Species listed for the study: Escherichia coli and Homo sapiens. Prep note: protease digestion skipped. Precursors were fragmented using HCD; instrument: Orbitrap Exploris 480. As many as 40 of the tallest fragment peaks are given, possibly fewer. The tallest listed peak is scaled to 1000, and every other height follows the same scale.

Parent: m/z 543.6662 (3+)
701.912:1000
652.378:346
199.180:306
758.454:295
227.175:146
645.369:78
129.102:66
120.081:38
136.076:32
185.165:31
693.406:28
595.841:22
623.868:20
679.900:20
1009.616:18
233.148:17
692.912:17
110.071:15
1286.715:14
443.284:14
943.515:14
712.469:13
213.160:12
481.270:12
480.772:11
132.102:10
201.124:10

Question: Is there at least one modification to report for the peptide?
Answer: No, nothing to report.

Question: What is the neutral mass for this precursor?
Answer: Multiplying (m/z − 1.00728) by 3 gives a neutral mass of 1627.977 Da.

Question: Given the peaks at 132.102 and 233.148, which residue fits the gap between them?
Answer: A difference of 101.046 is observed; it matches threonine (T), residue mass 101.048.

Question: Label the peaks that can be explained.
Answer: y1 (132.10), y2 (233.15), y4 (443.28), y6 (712.47), y11(2+) (623.87), y12(2+) (652.38), y13(2+) (701.91), y14(2+) (758.45), b2 (227.18), y9-NH3 (1009.62), y12-NH3 (1286.72), y13-H2O(2+) (692.91), a2 (199.18), int(LV-CO) (185.17), int(LV) (213.16), immonium Y (136.08)

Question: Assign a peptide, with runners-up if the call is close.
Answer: ILVGGYGTRLRPLTL (very high)

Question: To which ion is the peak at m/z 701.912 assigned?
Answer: The peak at m/z 701.912 is y13(2+): the last 13 residues (VGGYGTRLRPLTL), charge 2+.

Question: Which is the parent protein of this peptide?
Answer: Mannose-1-phosphate guanylyltransferase catalytic subunit beta (GMPPB, Q9Y5P6, Homo sapiens), residues 5 to 19.